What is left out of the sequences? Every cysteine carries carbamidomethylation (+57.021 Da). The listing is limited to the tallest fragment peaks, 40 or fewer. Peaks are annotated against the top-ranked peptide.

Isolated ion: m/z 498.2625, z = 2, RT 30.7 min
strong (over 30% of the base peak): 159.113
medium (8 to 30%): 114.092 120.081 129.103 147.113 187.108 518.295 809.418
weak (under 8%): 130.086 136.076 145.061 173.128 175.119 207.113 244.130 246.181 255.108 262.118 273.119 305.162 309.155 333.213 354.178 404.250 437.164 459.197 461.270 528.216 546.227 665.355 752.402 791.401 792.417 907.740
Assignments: imm(F) = 120.081, y1-H2O = 129.103, y1-NH3 = 130.086, internal GS = 145.061, y1 = 147.113, a2 = 159.113, b2 = 187.108, b3 = 244.130, y2 = 246.181, internal FGG = 262.118, internal GGAS = 273.119, y3 = 333.213, y4 = 404.250, y5 = 461.270, y6 = 518.295, y7 = 665.355, y8 = 752.402, y9-H2O = 791.401, y9 = 809.418
Proposed peptide: SVGSFGGASVK (99%)
Calculated mass: 994.5084 Da
Error: +2.1 ppm
Share of listed intensity explained: 85%
Precursor neutral mass: 994.510 Da
Stretches of unproven order: S1-V2

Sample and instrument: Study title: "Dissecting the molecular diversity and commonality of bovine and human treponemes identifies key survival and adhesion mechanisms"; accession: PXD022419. The sample: material: cell pellet. The digest was prepared with trypsin. Instrument for these spectra: Q Exactive.